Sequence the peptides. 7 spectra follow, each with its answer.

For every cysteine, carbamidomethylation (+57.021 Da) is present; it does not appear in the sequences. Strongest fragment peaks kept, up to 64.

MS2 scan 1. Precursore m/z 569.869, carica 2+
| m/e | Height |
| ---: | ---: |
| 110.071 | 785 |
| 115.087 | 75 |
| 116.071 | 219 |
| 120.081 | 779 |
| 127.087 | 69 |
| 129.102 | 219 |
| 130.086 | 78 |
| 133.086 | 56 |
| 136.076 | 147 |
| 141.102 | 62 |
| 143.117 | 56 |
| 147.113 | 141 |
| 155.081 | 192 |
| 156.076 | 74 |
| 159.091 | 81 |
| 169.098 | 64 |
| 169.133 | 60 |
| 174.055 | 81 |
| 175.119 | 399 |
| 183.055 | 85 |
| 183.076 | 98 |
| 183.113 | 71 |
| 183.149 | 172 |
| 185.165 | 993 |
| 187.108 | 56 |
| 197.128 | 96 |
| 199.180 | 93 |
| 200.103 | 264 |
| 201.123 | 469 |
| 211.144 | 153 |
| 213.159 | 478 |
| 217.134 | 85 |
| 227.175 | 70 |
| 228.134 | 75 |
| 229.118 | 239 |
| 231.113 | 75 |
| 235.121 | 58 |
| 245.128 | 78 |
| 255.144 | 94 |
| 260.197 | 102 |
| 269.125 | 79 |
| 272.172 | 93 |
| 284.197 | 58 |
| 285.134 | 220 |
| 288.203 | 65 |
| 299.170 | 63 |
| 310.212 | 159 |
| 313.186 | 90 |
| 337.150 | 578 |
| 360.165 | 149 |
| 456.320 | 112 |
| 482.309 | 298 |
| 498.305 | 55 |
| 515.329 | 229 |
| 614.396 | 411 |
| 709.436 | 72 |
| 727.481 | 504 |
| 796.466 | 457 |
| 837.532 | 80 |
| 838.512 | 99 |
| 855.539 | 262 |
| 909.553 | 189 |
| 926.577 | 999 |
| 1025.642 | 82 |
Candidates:
1) LVAQLVNLLR (0.99)
Identified fragments:
y1 175.119
y2 288.203
y4 515.329
y5 614.396
y6 727.481
y7 855.539
y8 926.577
y9 1025.642
b2 213.159
b3 284.197
y4-NH3 498.305
y7-NH3 838.512
y8-NH3 909.553
a2 185.165
int VAQ 299.170
int AQL 313.186

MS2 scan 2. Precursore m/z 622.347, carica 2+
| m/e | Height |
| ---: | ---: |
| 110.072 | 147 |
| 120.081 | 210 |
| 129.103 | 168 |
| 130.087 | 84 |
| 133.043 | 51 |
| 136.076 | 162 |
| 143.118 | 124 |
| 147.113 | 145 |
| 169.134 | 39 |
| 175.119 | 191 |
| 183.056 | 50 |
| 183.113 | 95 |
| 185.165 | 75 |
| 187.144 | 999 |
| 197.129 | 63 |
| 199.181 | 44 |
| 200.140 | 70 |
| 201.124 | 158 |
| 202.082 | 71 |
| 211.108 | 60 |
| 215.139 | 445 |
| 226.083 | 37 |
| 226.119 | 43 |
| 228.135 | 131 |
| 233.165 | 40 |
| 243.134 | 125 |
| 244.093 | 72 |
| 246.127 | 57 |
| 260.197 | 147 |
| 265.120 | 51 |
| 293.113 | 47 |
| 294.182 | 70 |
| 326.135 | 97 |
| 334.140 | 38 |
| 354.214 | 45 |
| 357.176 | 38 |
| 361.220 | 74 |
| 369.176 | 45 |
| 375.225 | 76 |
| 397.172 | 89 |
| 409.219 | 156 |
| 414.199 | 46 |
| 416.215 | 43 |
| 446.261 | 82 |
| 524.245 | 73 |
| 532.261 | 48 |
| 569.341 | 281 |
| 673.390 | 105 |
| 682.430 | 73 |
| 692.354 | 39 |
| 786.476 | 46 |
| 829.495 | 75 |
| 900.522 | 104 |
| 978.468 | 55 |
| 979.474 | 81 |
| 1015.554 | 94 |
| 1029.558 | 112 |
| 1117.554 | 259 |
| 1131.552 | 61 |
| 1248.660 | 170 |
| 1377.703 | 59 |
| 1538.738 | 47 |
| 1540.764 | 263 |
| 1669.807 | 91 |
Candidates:
1) TLENINLADLK (0.99)
Identified fragments:
y1 147.113
y2 260.197
y3 375.225
y4 446.261
y6 673.390
y7 786.476
y8 900.522
y9 1029.558
b2 215.139
y1-H2O 129.103
y1-NH3 130.087
b2-H2O 197.129
a2 187.144
int LEN 357.176
int NLAD 414.199

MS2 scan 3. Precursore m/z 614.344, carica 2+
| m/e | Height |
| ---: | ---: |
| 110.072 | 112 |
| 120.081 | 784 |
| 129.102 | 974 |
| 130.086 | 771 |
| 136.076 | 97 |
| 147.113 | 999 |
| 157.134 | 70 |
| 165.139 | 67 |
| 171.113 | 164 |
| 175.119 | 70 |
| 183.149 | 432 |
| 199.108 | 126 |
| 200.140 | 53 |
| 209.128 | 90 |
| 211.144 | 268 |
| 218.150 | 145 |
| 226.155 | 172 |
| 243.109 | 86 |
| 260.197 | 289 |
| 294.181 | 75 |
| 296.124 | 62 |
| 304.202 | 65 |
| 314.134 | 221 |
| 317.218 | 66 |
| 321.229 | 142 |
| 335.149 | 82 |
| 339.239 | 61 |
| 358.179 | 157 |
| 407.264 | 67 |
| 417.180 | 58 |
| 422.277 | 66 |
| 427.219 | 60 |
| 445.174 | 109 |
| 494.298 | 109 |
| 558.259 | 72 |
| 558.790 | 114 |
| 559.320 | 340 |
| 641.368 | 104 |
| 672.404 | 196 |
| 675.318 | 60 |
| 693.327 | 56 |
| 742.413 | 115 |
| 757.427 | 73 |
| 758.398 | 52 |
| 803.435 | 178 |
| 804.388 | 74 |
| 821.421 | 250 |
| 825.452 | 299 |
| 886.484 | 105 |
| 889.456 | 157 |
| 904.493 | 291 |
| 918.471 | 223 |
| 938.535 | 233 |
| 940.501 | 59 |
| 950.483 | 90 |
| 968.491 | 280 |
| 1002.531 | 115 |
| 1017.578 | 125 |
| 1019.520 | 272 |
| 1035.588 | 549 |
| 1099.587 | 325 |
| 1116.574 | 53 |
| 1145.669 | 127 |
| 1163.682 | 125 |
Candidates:
1) KPLM(ox)TFSFIK (0.99)
Identified fragments:
y1 147.113
y2 260.197
y3 407.264
y4 494.298
y5 641.368
y6 742.413
y7 889.456
y8 1002.531
y9 1099.587
b2 226.155
b3 339.239
b7 821.421
b8 968.491
y1-H2O 129.102
y1-NH3 130.086
y7-CH4SO 825.452
y8-CH4SO 938.535
y9-CH4SO 1035.588
b2-NH3 209.128
b3-H2O 321.229
b4-CH4SO 422.277
b7-CH4SO 757.427
b8-CH4SO 904.493
b8-H2O 950.483
b9-CH4SO 1017.578
a8 940.501
int PL-CO 183.149
int PL 211.144
int PLM(ox) 358.179
int PLM(ox)TFS 693.327
immonium F 120.081

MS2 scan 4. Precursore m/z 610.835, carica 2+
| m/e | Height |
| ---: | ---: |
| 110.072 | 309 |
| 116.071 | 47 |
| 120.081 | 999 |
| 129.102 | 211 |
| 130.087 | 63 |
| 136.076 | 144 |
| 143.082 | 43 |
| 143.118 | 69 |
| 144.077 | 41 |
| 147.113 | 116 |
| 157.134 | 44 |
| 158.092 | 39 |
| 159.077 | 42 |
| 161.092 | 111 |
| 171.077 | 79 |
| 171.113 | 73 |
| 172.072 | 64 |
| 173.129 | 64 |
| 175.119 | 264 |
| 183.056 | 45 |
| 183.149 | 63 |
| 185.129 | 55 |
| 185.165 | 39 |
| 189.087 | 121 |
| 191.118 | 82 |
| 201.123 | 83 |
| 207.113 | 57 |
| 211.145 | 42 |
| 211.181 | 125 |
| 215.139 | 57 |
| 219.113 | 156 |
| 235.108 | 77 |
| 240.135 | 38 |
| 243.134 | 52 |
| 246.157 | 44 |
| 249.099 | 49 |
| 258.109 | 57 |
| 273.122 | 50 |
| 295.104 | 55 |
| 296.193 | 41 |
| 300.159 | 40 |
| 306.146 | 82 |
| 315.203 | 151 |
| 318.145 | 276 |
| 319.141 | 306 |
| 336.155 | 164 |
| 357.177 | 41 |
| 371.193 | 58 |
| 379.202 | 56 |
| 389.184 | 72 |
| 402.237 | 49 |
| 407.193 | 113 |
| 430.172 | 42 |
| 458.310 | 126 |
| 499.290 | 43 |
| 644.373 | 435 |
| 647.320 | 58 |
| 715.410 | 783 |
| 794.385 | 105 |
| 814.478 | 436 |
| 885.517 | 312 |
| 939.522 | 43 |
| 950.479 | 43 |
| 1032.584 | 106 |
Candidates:
1) TSFAVAGEIVAR (0.99)
Identified fragments:
y1 175.119
y2 246.157
y4 458.310
y6 644.373
y7 715.410
y8 814.478
y9 885.517
y10 1032.584
b2 189.087
b3 336.155
b4 407.193
y1-NH3 158.092
b2-H2O 171.077
b3-H2O 318.145
b4-H2O 389.184
a2 161.092
int AV-CO 143.118
int AV 171.113
int FA-CO 191.118
int SF-CO 207.113
int EI-CO 215.139
int FA 219.113
int SF 235.108
int EI 243.134
int AGE 258.109
int SFA 306.146
int VAGE 357.177
int AGEI 371.193
immonium F 120.081

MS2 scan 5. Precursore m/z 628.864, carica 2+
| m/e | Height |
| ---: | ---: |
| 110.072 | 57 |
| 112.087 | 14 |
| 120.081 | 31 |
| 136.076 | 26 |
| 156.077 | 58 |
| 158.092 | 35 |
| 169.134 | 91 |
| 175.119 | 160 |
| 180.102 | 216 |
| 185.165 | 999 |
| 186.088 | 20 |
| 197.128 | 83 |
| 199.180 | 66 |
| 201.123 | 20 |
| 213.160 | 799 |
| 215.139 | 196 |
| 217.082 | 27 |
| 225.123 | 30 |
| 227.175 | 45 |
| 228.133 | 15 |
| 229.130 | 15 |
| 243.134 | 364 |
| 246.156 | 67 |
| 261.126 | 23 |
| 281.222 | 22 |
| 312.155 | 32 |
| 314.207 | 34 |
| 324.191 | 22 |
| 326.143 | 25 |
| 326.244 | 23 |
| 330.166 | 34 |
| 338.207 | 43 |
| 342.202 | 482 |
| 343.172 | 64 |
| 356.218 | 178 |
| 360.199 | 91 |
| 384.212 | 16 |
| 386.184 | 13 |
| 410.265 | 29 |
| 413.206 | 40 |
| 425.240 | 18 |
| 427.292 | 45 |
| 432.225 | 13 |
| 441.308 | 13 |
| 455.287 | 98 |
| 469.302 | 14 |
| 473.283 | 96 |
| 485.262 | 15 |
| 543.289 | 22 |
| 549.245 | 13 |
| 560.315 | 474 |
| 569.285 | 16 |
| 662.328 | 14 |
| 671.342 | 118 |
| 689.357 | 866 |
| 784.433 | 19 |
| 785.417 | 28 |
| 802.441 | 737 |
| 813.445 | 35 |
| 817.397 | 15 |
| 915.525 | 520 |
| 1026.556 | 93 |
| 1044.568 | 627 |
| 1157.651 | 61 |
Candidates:
1) VLELIESLNAR (0.99)
Identified fragments:
y1 175.119
y2 246.156
y3 360.199
y4 473.283
y5 560.315
y6 689.357
y7 802.441
y8 915.525
y9 1044.568
y10 1157.651
b2 213.160
b3 342.202
b4 455.287
y1-NH3 158.092
y2-NH3 229.130
y3-NH3 343.172
y5-NH3 543.289
y6-H2O 671.342
y7-NH3 785.417
y9-H2O 1026.556
b3-H2O 324.191
a2 185.165
a3 314.207
a4 427.292
int NA 186.088
int LI-CO 199.180
int SL 201.123
int LE-CO 215.139
int ES 217.082
int LE-H2O 225.123
int LI 227.175
int LN 228.133
int LE 243.134
int IES-H2O 312.155
int IES 330.166
int LEL-H2O 338.207
int LEL 356.218
int LELI 469.302
int ELIE 485.262
immonium R-NH3 112.087

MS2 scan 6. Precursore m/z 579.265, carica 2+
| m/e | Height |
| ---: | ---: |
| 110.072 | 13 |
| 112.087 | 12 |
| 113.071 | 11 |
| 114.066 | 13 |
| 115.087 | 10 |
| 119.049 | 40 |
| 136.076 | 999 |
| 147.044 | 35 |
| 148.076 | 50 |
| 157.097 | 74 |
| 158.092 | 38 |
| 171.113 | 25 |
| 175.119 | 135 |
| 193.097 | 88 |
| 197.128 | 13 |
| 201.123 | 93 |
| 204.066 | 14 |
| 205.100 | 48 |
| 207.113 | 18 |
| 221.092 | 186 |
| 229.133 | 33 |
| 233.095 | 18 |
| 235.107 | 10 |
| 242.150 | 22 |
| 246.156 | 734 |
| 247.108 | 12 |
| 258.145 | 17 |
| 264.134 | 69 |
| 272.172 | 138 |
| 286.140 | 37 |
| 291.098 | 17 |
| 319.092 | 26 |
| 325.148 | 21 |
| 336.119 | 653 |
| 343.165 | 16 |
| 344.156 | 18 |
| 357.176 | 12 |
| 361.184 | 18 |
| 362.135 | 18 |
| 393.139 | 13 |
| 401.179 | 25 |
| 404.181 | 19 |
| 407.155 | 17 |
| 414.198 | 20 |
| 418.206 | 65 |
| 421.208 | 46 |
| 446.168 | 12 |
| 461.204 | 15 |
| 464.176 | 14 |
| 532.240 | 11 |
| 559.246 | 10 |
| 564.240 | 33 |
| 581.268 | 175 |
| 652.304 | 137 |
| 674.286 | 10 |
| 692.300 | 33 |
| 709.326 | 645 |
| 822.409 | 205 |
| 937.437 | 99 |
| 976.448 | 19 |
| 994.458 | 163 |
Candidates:
1) YGDLGAYGDAR (0.99)
Identified fragments:
y1 175.119
y2 246.156
y3 361.184
y4 418.206
y5 581.268
y6 652.304
y7 709.326
y8 822.409
y9 937.437
y10 994.458
b2 221.092
b3 336.119
y1-NH3 158.092
y2-NH3 229.133
y3-NH3 344.156
y4-NH3 401.179
y5-NH3 564.240
y7-NH3 692.300
y10-H2O 976.448
b6-H2O 559.246
a2 193.097
int LG 171.113
int AY-CO 207.113
int AY 235.107
int LGA 242.150
int GDL 286.140
int DLGA 357.176
int AYGD 407.155
immonium R-NH3 112.087
immonium Y 136.076

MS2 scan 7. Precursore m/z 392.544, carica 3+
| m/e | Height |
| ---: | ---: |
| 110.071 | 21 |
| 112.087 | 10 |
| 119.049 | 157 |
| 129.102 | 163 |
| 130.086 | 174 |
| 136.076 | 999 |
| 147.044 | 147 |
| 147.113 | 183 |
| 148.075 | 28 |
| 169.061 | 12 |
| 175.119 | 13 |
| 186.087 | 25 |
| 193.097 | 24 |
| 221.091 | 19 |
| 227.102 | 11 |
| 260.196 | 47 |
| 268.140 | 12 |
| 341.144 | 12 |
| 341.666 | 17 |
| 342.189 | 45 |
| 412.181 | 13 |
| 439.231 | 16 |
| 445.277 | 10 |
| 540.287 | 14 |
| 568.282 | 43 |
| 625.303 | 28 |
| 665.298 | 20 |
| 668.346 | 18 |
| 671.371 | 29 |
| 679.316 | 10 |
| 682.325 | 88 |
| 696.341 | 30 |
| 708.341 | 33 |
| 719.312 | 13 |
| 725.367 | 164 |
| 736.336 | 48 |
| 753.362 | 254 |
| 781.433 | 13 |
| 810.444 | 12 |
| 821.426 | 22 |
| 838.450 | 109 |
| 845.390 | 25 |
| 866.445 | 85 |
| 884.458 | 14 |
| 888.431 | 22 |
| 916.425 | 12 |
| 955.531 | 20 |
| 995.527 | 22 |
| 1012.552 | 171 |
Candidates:
1) YGQRPENALK (0.99)
Identified fragments:
y1 147.113
y2 260.196
y4 445.277
y6 671.371
y8 955.531
y9 1012.552
b2 221.091
b7 845.390
b8 916.425
y1-H2O 129.102
y1-NH3 130.086
y7-NH3 810.444
y9-NH3 995.527
a2 193.097
a8 888.431
int GQ 186.087
int PE 227.102
int PEN 341.144
int GQR 342.189
int PENA 412.181
immonium R-NH3 112.087
immonium Y 136.076

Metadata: The study covers Spodoptera frugiperda and Trichoplusia ni. The digest was prepared with trypsin. Multiply charged fragments may be listed at their singly charged m/z, since the data were charge-deconvoluted.